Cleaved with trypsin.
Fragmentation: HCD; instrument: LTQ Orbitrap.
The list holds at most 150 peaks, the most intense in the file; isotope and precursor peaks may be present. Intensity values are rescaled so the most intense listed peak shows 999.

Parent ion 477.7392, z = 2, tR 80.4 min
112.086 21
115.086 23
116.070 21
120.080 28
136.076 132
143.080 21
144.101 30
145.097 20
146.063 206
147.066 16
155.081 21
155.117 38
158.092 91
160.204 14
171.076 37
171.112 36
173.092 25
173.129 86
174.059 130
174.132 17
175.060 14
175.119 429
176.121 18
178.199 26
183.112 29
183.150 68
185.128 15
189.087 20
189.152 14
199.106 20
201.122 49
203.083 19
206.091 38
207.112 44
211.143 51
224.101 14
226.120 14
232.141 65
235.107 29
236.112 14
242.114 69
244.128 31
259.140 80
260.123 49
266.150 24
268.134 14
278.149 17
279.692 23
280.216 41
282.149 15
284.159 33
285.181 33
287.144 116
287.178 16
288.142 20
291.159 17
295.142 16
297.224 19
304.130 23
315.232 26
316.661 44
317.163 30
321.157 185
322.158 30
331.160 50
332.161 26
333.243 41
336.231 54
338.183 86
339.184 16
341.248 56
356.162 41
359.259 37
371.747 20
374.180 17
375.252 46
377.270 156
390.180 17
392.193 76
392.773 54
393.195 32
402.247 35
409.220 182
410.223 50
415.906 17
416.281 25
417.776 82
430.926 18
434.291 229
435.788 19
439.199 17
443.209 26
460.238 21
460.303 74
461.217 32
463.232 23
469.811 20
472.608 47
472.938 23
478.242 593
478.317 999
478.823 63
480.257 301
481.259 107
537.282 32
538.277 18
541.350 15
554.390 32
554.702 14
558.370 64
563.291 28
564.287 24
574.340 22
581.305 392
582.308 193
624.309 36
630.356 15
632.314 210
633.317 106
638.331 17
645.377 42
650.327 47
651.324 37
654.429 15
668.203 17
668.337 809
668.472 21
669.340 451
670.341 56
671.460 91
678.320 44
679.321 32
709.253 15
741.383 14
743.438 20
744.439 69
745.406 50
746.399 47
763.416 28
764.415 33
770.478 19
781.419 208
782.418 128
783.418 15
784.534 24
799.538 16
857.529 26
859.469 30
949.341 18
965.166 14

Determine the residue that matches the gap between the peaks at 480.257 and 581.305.
The gap is 101.048, which matches threonine (T), residue mass 101.048.

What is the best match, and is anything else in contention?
{"[Acetyl]-MLSTAAYR": "99%"}

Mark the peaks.
175.119 [y1], 338.183 [y2], 409.220 [y3], 480.257 [y4], 581.305 [y5], 291.159 [y5^2], 668.337 [y6], 781.419 [y7], 174.059 [b1], 287.144 [b2], 158.092 [y1-NH3], 321.157 [y2-NH3], 392.193 [y3-NH3], 463.232 [y4-NH3], 563.291 [y5-H2O], 282.149 [y5-H2O^2], 650.327 [y6-H2O], 763.416 [y7-H2O], 356.162 [b3-H2O], 146.063 [a1], 115.086 [int(AA-CO)], 143.080 [int(AA)], 145.097 [int(TA-CO)], 155.081 [int(TA-H2O)], 171.076 [int(ST-H2O)], 173.092 [int(TA)], 173.129 [int(LS-CO)], 183.112 [int(LS-H2O)], 189.087 [int(ST)], 201.122 [int(LS)], 207.112 [int(AY-CO)], 226.120 [int(TAA-H2O)], 235.107 [int(AY)], 242.114 [int(STA-H2O)], 244.128 [int(TAA)], 260.123 [int(STA)], 331.160 [int(STAA)], 112.086 [immonium R-NH3], 136.076 [immonium Y], 147.066 [a1 isotope], 174.132 [int(LS-CO) isotope], 175.060 [b1 isotope], 176.121 [y1 isotope], 322.158 [y2-NH3 isotope], 332.161 [int(STAA) isotope], 339.184 [y2 isotope], 393.195 [y3-NH3 isotope], 410.223 [y3 isotope], 481.259 [y4 isotope], 582.308 [y5 isotope], 669.340 [y6 isotope], 670.341 [y6 2nd isotope], 782.418 [y7 isotope], 783.418 [y7 2nd isotope]

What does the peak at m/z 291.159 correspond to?
m/z 291.159 corresponds to y5^2, i.e. the last 5 residues (TAAYR), charge 2+.

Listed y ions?
y1, y2, y3, y4, y5, y6 and y7.

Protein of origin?
Proteasome subunit beta type-1 (Psmb1, O09061), residues 1 to 8.